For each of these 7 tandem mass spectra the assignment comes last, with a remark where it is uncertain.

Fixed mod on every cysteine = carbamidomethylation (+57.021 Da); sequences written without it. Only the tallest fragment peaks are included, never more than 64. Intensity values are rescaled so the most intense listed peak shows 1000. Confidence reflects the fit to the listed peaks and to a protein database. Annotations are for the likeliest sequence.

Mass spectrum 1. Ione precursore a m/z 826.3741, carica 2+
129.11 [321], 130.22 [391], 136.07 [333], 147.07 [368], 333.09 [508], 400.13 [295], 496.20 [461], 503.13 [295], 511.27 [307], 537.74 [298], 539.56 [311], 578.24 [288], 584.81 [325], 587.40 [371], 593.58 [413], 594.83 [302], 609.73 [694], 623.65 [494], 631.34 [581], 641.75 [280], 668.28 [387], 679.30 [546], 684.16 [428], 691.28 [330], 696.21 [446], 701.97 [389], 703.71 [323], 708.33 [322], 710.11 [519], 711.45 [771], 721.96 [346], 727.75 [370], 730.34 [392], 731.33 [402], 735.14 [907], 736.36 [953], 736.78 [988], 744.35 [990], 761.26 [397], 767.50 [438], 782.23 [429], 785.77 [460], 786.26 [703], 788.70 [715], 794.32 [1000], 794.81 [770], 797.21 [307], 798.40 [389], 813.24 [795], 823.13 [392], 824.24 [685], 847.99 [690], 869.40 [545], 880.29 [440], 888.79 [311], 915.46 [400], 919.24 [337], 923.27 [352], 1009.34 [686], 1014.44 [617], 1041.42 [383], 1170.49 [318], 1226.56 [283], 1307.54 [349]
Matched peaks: none
Possible peptides: not identified

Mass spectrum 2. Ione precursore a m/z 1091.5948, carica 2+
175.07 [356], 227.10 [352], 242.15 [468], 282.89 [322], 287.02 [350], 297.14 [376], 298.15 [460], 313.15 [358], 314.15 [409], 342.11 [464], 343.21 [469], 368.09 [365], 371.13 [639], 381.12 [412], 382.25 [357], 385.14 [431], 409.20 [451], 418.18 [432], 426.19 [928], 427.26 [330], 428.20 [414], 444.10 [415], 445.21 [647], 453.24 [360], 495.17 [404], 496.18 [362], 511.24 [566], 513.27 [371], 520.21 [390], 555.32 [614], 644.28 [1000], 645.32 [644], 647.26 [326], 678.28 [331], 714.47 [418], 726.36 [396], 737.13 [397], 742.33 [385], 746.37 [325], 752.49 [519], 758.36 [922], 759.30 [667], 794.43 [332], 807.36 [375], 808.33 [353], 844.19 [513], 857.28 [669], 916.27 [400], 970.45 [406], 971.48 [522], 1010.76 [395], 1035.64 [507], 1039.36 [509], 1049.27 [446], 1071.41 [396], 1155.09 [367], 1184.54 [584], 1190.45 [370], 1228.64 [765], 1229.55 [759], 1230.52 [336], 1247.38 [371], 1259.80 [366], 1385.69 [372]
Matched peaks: none
Possible peptides: unknown

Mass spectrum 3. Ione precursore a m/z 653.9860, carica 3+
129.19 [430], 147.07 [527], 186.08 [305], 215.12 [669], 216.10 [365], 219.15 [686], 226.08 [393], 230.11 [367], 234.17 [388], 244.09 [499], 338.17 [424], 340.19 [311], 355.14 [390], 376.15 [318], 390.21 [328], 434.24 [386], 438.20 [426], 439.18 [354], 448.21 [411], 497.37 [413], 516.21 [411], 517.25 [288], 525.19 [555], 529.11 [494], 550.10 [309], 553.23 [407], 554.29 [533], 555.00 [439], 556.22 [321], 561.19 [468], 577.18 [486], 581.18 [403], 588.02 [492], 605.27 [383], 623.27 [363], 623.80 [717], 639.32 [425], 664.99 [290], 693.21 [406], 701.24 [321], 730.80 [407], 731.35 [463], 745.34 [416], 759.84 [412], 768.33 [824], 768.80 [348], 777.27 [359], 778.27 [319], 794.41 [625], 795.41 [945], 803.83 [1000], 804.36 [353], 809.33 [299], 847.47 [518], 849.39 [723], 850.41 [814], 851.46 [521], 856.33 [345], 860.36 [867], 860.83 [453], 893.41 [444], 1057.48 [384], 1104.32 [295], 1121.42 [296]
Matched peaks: none
Possible peptides: not identified

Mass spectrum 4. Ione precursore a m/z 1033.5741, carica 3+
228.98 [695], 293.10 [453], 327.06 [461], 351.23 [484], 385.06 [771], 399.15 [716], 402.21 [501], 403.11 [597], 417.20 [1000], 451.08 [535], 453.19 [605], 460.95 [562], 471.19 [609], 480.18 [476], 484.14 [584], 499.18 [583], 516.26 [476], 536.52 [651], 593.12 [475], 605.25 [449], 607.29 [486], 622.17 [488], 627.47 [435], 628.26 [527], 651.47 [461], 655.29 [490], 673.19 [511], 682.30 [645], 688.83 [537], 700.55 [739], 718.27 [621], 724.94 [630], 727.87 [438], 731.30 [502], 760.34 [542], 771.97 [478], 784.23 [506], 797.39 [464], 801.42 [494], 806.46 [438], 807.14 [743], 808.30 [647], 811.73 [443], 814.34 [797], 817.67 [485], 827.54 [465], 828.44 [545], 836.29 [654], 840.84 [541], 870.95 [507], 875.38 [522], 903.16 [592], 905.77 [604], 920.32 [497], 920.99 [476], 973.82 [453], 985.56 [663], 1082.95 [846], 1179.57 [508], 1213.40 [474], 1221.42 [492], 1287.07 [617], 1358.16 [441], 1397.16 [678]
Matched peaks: none
Possible peptides: unidentified

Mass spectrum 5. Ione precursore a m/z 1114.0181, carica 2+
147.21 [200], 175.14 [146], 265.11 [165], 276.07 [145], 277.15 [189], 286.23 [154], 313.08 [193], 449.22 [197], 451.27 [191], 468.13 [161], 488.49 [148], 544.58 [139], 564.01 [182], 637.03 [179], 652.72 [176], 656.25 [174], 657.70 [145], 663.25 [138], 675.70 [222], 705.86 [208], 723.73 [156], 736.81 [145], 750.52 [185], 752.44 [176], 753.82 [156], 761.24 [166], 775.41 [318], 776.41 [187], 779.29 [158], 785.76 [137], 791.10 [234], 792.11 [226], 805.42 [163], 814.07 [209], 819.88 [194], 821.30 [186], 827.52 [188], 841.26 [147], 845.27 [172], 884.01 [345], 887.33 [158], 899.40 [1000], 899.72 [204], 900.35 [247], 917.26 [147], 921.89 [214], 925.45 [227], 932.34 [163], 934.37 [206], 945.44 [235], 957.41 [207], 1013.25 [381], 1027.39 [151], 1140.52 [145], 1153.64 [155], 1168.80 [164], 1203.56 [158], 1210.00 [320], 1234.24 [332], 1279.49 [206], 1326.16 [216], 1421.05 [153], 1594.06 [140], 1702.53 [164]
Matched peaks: none
Possible peptides: no confident match

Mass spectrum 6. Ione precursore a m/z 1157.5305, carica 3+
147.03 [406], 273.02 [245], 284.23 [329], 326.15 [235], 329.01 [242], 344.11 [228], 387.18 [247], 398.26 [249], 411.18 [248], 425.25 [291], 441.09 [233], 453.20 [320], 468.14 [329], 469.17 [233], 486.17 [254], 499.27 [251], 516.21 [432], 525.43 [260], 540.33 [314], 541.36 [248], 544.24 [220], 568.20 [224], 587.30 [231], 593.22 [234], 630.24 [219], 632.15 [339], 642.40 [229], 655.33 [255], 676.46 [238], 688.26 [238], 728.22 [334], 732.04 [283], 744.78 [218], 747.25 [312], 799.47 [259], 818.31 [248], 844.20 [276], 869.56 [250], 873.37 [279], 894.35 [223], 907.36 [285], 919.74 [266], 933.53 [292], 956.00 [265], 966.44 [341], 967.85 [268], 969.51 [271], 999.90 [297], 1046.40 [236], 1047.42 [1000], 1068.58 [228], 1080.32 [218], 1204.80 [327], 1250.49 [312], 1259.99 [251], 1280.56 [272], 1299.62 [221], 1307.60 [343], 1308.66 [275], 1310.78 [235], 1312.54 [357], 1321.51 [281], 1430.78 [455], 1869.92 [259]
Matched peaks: none
Possible peptides: no peptide assigned

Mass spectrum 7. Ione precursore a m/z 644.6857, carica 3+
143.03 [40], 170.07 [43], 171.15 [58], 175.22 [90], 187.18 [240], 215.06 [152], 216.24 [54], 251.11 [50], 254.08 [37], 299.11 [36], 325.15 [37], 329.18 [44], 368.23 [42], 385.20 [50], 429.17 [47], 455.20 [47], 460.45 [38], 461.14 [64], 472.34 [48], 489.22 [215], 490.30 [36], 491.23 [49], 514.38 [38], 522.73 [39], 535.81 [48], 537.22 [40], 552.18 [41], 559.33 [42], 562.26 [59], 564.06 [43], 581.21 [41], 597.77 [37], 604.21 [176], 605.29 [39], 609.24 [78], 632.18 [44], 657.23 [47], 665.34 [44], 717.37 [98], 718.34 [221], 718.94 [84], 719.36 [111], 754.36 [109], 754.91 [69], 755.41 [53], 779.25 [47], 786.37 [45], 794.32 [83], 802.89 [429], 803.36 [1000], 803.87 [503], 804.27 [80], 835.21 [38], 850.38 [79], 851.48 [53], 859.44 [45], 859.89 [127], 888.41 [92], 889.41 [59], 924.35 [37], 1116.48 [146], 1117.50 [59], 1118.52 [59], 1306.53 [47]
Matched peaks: none
Possible peptides: unassigned

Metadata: Origin (species): Trichodesmium erythraeum IMS101. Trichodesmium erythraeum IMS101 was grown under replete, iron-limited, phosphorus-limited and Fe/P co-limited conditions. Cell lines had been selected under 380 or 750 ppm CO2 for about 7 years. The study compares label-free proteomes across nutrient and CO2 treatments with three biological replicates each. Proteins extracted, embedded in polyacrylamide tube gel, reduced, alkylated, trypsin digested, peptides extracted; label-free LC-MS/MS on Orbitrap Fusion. The sample: strain: IMS101. The peptides come from proteins digested with trypsin. Acquisition was done on Orbitrap Fusion. MS2 resolution: low (0.5 m/z tolerance).